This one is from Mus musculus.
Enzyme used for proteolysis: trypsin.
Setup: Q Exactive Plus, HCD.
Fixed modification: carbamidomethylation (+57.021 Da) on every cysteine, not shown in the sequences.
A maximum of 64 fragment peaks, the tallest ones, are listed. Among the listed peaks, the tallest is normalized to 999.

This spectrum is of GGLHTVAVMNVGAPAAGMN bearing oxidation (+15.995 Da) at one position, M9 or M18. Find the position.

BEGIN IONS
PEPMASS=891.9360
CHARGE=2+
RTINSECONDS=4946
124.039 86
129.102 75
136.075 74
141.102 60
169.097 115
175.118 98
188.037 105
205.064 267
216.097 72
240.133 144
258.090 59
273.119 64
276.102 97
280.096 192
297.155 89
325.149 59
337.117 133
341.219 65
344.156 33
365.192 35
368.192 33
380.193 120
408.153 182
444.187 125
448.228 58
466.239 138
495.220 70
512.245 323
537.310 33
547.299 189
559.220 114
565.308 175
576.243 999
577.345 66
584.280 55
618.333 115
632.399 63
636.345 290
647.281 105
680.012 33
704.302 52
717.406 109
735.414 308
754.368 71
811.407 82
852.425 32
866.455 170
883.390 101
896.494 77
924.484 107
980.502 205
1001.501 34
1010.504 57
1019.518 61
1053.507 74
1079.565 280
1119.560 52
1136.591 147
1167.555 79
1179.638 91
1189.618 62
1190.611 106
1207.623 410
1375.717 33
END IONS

The peptide is GGLHTVAVMNVGAPAAGM[Oxidation]N; the site is M18. The fragment evidence, y6 at 576.243, b11 at 1079.565 and b13 at 1207.623, agrees with M18 but not with M9.

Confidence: 99%
Assigned peaks:
ion	m/z
int(AP-CO)	141.102
int(AP)	169.097
int(GM[Oxidation])	205.064
y2-CH4SO	216.097
int(APA)	240.133
y3-CH4SO	273.119
int(AGM[Oxidation])	276.102
y2	280.096
int(GAPA)	297.155
y3	337.117
y4-CH4SO	344.156
b4	365.192
y4	408.153
int(PAAGM[Oxidation])	444.187
b5-H2O	448.228
b5	466.239
y6-CH4SO	512.245
a6	537.310
b6-H2O	547.299
y6-NH3	559.220
b6	565.308
y6	576.243
b7-H2O	618.333
b7	636.345
y7	647.281
y8	704.302
b8-H2O	717.406
b8	735.414
b9	866.455
b10	980.502
b11	1079.565
b12-NH3	1119.560
b12	1136.591
b13-H2O	1189.618
b13	1207.623
b15	1375.717